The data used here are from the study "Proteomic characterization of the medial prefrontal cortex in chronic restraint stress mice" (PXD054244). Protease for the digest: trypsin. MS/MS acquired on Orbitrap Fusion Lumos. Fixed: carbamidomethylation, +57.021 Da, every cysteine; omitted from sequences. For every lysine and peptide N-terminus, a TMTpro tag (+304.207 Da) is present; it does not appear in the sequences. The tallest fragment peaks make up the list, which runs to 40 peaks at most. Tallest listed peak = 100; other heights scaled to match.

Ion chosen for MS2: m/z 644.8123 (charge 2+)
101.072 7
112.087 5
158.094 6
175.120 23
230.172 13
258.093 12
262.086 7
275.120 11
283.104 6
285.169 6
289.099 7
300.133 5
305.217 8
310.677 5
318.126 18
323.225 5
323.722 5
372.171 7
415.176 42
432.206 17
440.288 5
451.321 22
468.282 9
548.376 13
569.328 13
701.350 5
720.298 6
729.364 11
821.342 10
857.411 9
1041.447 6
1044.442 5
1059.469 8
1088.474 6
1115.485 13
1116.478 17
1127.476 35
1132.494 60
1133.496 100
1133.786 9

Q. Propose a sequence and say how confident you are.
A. YTCQPCR (prob. 95%)

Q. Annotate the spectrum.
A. 415.176 y3-NH3, 175.120 y1, 318.126 y2-NH3, 432.206 y3, 569.328 b2, 729.364 b3, 821.342 y6, 857.411 b4, 468.282 b1, 305.217 whole tag, 101.072 imm Q, 158.094 y1-NH3, 720.298 y5, 440.288 a1, 112.087 imm R-NH3

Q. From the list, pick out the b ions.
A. b1, b2, b3 and b4.